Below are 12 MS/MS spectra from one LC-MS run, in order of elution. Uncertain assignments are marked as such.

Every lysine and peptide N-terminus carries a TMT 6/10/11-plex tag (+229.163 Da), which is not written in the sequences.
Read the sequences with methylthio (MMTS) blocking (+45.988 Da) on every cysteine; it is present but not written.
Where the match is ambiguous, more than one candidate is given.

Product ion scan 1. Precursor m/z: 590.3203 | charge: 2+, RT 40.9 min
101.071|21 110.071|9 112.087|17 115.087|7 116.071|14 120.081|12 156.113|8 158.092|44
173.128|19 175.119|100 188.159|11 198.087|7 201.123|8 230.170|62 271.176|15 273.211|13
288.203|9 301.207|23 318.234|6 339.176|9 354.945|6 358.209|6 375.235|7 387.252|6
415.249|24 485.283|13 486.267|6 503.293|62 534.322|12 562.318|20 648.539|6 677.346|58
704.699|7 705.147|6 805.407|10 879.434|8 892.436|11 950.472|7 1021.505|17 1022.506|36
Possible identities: {"ANFDQSLR": 0.99}
Order not fixed by the main ion series: none
Marked peaks: 101.071 = immonium Q, 112.087 = immonium R-NH3, 120.081 = immonium F, 158.092 = y1-NH3, 173.128 = int(SL-CO), 175.119 = y1, 201.123 = int(SL), 230.170 = whole tag, 271.176 = y2-NH3, 273.211 = a1, 288.203 = y2, 301.207 = b1, 358.209 = y3-NH3, 375.235 = y3, 387.252 = a2, 415.249 = b2, 485.283 = y4-H2O, 486.267 = y4-NH3, 503.293 = y4, 534.322 = a3, 562.318 = b3, 677.346 = b4, 805.407 = b5, 879.434 = y7, 892.436 = b6

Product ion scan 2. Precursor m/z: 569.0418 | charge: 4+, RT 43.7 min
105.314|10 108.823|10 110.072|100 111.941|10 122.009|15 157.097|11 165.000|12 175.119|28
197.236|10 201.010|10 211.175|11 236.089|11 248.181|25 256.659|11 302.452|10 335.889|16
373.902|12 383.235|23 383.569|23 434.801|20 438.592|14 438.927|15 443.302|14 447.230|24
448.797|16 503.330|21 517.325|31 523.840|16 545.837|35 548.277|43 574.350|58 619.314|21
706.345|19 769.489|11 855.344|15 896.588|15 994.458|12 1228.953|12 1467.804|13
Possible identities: {"RVLGQLHGGPSSCSATGTNR": 0.99}
Order not fixed by the main ion series: R1-L6, P10-S12, G17-N19
Marked peaks: 110.072 = immonium H, 175.119 = y1, 383.235 = b9+++, 383.569 = b9+++ iso1, 447.230 = y4, 448.797 = b6++, 517.325 = b7++, 545.837 = b8++, 548.277 = y5, 574.350 = b9++, 619.314 = y6, 706.345 = y7, 855.344 = y8, 896.588 = b6

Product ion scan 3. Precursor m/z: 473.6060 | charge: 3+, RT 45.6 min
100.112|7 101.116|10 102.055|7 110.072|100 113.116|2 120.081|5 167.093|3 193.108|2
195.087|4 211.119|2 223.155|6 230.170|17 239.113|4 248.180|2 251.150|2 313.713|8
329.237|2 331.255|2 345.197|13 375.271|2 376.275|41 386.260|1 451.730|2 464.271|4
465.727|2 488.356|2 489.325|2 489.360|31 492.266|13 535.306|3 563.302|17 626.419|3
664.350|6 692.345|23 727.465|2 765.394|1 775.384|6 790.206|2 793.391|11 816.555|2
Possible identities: {"DFAETHIK": 0.99}
Order not fixed by the main ion series: none
Marked peaks: 102.055 = immonium E, 110.072 = immonium H, 120.081 = immonium F, 211.119 = int(TH-CO), 223.155 = int(HI-CO), 230.170 = whole tag, 239.113 = int(TH), 251.150 = int(HI), 313.713 = y3++, 345.197 = b1, 376.275 = y1, 465.727 = b6++, 489.360 = y2, 492.266 = b2, 535.306 = a3, 563.302 = b3, 626.419 = y3, 664.350 = a4, 692.345 = b4, 727.465 = y4, 765.394 = a5, 775.384 = b5-H2O, 793.391 = b5

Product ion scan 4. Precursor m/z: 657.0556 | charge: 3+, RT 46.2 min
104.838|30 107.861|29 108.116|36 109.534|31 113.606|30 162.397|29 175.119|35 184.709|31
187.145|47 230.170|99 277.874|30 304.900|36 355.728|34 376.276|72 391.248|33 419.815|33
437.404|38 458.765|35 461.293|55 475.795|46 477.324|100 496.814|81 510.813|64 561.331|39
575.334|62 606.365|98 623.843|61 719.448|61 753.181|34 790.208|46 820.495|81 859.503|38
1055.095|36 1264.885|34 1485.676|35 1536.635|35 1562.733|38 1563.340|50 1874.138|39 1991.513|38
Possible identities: {"ARPVGAPAAETIETK": 0.99}
Order not fixed by the main ion series: A1-G5, P7-A9
Marked peaks: 230.170 = whole tag, 355.728 = b5++, 376.276 = y1, 391.248 = b6++, 477.324 = y2, 510.813 = b9++, 575.334 = b10++, 606.365 = y3, 719.448 = y4, 820.495 = y5

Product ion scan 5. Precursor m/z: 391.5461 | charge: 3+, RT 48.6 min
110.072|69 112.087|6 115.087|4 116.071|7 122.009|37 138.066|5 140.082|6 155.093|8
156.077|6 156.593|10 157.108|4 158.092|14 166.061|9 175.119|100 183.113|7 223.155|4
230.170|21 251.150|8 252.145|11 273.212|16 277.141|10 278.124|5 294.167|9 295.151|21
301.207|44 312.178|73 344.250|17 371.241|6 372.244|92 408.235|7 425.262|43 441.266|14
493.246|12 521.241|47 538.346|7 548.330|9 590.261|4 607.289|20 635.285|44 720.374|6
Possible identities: {"AACNLIHR": 0.99}
Order not fixed by the main ion series: none
Marked peaks: 110.072 = immonium H, 112.087 = immonium R-NH3, 156.593 = y2++, 157.108 = y1-H2O, 158.092 = y1-NH3, 175.119 = y1, 223.155 = int(IH-CO), 230.170 = whole tag, 251.150 = int(IH), 273.212 = a1, 294.167 = y2-H2O, 295.151 = y2-NH3, 301.207 = b1, 312.178 = y2, 344.250 = a2, 372.244 = b2, 408.235 = y3-NH3, 425.262 = y3, 493.246 = a3, 521.241 = b3, 538.346 = y4, 607.289 = a4, 635.285 = b4

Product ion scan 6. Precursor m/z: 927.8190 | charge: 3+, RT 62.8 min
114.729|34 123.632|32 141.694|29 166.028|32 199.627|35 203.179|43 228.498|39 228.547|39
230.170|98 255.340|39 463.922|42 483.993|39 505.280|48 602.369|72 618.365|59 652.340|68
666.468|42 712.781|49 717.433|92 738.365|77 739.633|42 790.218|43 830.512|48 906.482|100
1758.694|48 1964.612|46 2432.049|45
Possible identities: {"STSIVIM(ox)LTDGDANSGESRPEK": 0.90}
Order not fixed by the main ion series: S1-S3, M7-D10, G11-D12, A13-R19, P20-K22
Marked peaks: 230.170 = whole tag, 505.280 = b3, 602.369 = y3, 618.365 = b4, 652.340 = y10++, 717.433 = b5, 738.365 = y12++, 830.512 = b6, 906.482 = prec-CH4SO+++

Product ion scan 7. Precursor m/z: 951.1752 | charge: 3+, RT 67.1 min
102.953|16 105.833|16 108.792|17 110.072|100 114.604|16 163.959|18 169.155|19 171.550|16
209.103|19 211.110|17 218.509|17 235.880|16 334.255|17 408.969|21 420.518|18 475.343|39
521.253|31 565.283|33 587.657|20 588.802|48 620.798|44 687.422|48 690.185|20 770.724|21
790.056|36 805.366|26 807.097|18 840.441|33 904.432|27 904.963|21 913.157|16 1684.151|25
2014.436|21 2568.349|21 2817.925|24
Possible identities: {"M(ox)EGGGAGVHAQLPSLEGGLSAPDVK": 0.90}
Order not fixed by the main ion series: M1-G7, A10-Q11, L12-A21, P22-D23, V24-K25
Marked peaks: 110.072 = immonium H, 475.343 = y2, 521.253 = b9++, 620.798 = b11++, 687.422 = y4, 805.366 = b7, 840.441 = b8-CH4SO, 904.432 = b8

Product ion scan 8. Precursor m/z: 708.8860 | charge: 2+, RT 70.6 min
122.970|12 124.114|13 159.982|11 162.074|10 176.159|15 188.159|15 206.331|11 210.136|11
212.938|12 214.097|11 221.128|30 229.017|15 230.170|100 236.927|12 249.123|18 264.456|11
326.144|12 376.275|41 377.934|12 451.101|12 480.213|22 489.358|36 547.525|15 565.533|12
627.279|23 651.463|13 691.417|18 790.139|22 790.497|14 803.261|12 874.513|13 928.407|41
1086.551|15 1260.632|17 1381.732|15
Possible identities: {"TCFVSDLK": 0.99}
Order not fixed by the main ion series: S5-D6
Marked peaks: 230.170 = whole tag, 376.275 = y1, 480.213 = b2, 489.358 = y2, 627.279 = b3, 691.417 = y4, 928.407 = b6, 1086.551 = y7

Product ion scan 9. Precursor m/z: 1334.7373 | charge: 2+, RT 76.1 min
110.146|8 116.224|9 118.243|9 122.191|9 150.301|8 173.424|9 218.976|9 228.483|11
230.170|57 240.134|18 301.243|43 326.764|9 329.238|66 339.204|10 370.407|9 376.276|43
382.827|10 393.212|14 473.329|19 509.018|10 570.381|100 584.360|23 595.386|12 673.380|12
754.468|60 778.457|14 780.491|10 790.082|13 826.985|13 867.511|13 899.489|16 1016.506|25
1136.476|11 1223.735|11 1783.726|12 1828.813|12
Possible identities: {"VPSAPVSCPPPTPAPAAVPSPPK": 0.90}
Order not fixed by the main ion series: P2-A4, P5-V6, P10-V18, P19-S20
Marked peaks: 230.170 = whole tag, 240.134 = int(APA), 301.243 = a1, 329.238 = b1, 339.204 = int(PAAV), 376.276 = y1, 393.212 = int(PPPT), 473.329 = y2, 570.381 = y3, 584.360 = b4, 754.468 = y5, 778.457 = y14++, 780.491 = b6, 826.985 = y15++, 867.511 = b7, 1016.506 = b8

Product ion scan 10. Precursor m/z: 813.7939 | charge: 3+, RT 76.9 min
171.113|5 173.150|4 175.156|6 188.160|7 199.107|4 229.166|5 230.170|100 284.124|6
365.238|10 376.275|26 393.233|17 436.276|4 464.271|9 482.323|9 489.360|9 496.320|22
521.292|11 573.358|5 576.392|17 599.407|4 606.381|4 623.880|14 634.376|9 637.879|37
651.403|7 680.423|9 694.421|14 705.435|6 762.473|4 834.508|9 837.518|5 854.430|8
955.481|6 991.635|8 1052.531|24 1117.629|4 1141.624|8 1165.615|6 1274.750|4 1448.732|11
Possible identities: {"YAGLKPGELPTCESLK": 0.99}
Order not fixed by the main ion series: P6-G7
Marked peaks: 171.113 = int(GL), 199.107 = int(PT), 230.170 = whole tag, 284.124 = int(PGE), 365.238 = a1, 376.275 = y1, 393.233 = b1, 436.276 = a2, 464.271 = b2, 489.360 = y2, 496.320 = b5++, 521.292 = b3, 573.358 = b7++, 576.392 = y3, 599.407 = int(AGLK), 606.381 = a4, 634.376 = b4, 637.879 = b8++, 694.421 = b9++, 705.435 = y4, 854.430 = y5, 955.481 = y6, 991.635 = b5, 1052.531 = y7, 1165.615 = y8, 1274.750 = b8, 1448.732 = y11

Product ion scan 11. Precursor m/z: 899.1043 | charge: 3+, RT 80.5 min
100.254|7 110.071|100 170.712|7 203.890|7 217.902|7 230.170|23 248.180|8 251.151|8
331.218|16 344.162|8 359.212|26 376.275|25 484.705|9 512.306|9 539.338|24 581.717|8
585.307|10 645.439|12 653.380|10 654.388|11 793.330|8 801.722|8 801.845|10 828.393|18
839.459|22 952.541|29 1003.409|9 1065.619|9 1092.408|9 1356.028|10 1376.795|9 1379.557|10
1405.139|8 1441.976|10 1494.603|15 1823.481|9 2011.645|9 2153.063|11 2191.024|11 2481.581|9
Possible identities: {"EPENEISSDCNHLLWNYK": 0.99}
Order not fixed by the main ion series: P2-E3, N4-E5, I6-C10, N11-H12
Marked peaks: 110.071 = immonium H, 230.170 = whole tag, 251.151 = int(HL), 331.218 = a1, 359.212 = b1, 376.275 = y1, 539.338 = y2, 585.307 = b3, 653.380 = y3, 828.393 = b5, 839.459 = y4, 952.541 = y5, 1065.619 = y6, 1379.557 = b10

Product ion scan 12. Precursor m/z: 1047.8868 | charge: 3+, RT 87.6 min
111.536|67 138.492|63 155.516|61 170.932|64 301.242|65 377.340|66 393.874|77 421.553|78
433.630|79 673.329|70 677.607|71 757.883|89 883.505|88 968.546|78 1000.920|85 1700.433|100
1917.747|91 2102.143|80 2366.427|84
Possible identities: {"ADQELLLYSHDNIICGITSVAFSK": 0.60}
Marked peaks: 673.329 = b4, 757.883 = b11++, 968.546 = y7

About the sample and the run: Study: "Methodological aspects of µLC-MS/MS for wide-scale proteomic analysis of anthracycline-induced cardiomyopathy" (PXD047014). The sample material stems from Oryctolagus cuniculus. Experimental condition: strain: New Zealand White; material: left ventricular myocardium; tmt channels: daunorubicin-treated and saline control, 3 animals each. Digestion protease: trypsin. Recorded with HCD fragmentation (instrument: Q Exactive).